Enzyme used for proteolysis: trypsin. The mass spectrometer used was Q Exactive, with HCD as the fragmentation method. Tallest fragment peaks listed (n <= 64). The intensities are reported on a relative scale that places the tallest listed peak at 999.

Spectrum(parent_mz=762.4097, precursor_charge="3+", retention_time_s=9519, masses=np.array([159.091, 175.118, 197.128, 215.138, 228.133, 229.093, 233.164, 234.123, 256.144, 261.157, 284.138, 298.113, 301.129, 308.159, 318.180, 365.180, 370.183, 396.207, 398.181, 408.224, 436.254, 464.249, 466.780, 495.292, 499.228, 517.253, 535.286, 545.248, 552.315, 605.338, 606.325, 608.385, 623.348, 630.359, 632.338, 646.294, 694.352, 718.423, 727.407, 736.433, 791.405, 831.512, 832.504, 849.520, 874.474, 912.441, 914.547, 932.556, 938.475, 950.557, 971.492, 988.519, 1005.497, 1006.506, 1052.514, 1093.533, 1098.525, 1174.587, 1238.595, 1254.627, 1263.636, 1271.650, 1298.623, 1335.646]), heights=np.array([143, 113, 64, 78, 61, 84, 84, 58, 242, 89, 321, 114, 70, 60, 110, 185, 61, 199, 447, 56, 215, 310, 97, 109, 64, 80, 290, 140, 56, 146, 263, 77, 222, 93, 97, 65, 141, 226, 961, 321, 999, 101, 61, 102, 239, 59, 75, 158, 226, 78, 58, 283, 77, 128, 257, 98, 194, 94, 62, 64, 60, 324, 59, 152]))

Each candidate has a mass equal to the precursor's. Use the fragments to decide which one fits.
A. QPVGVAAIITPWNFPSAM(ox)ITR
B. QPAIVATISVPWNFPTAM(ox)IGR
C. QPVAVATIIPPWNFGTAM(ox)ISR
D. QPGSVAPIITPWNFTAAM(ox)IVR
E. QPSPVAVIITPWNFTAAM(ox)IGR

Option A.

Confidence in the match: 99%
What each peak is:
| m/z | ion |
|---|---|
| 175.118 | y1 |
| 694.352 | y6 |
| 791.405 | y7 |
| 396.207 | y7++ |
| 938.475 | y8 |
| 1052.514 | y9 |
| 1238.595 | y10 |
| 1335.646 | y11 |
| 552.315 | b6 |
| 623.348 | b7 |
| 736.433 | b8 |
| 849.520 | b9 |
| 950.557 | b10 |
| 630.359 | y6-CH4SO |
| 727.407 | y7-CH4SO |
| 874.474 | y8-CH4SO |
| 988.519 | y9-CH4SO |
| 1271.650 | y11-CH4SO |
| 308.159 | b3-NH3 |
| 365.180 | b4-NH3 |
| 464.249 | b5-NH3 |
| 535.286 | b6-NH3 |
| 605.338 | b7-H2O |
| 606.325 | b7-NH3 |
| 718.423 | b8-H2O |
| 831.512 | b9-H2O |
| 932.556 | b10-H2O |
| 197.128 | internal PV |
| 215.138 | internal IT |
| 228.133 | internal GVA |
| 256.144 | internal PW-CO |
| 284.138 | internal PW |
| 301.129 | internal WN |
| 398.181 | internal PWN |
| 495.292 | internal PVGVAA |
| 499.228 | internal TPWN |
| 545.248 | internal PWNF |
| 159.091 | imm(W) |